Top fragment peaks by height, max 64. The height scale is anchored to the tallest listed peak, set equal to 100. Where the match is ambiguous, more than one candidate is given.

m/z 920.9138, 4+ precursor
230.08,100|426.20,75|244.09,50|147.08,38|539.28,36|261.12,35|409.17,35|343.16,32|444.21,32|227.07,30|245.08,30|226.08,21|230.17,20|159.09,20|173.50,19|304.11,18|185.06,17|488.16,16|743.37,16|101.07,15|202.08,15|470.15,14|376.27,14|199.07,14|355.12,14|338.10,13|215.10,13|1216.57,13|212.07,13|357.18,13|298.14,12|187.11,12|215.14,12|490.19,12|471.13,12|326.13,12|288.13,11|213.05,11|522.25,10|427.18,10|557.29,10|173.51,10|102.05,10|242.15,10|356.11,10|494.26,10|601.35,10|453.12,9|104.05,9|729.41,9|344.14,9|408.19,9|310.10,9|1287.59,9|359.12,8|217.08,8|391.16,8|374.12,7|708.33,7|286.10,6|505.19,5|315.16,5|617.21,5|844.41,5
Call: DNLTLWTSDMQGDGEEQNK[+229.1629]EALQDVEDENQ 90%
Elemental formula: C148[13C]4H235N40[15N]O63S
Calculated mass: 3679.6271 Da
Backbone bonds with an ion: 9 of 29
Protein match: 14-3-3 protein epsilon (YWHAE, P62258)
Precursor neutral mass: 3679.626 Da
Peak identities: [(101.07, "Imm-Q"), (102.05, "Imm-E"), (104.05, "Imm-M"), (147.08, "y1"), (159.09, "Imm-W"), (187.11, "int(DV-CO)"), (202.08, "a2"), (212.07, "b2-H2O"), (213.05, "b2-NH3"), (215.10, "int(DV)"), (215.14, "int(LT)"), (217.08, "int(ED-CO)"), (227.07, "int(ED-H2O)"), (230.08, "b2"), (230.17, "tag ion"), (242.15, "int(LQ)"), (244.09, "y2-NH3"), (245.08, "int(ED)"), (261.12, "y2"), (286.10, "int(TSD-H2O)"), (288.13, "int(WT)"), (304.11, "int(TSD)"), (315.16, "a3"), (326.13, "b3-NH3"), (343.16, "b3"), (344.14, "int(DVE)"), (356.11, "int(EDE-H2O)"), (357.18, "int(LQD)"), (359.12, "int(DEN)"), (374.12, "int(EDE)"), (426.20, "b4-H2O"), (427.18, "b4-NH3"), (444.21, "b4"), (488.16, "y4-NH3"), (490.19, "int(WTSD)"), (505.19, "y4"), (539.28, "b5-H2O"), (557.29, "b5"), (601.35, "int(NK[+229.1629]E)"), (617.21, "y5-NH3"), (729.41, "int(EQNK[+229.1629])"), (743.37, "b6"), (844.41, "b7")]

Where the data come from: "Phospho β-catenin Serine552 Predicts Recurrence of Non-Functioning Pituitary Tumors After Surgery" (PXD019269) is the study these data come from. Organism(s): Homo sapiens. SDS lysis of frozen tumour tissue, pooling per subgroup, trypsin digestion, TMT 4-plex labelling, basic pH RP fractionation into 12 fractions, TiO2 phosphopeptide enrichment; nanoLC-MS/MS on Orbitrap Fusion/Velos, HCD, data-dependent. Recorded for this sample: material: pituitary tumour tissue; clinical group: non-functioning pituitary tumour; extract: TiO2 phosphopeptide enrichment; tmt channels: non-invasive/non-recurrent (126), invasive (127, 129), recurrent (130); fraction: bRPLC fraction 2. The peptides result from digestion with trypsin. Ions fragmented via HCD.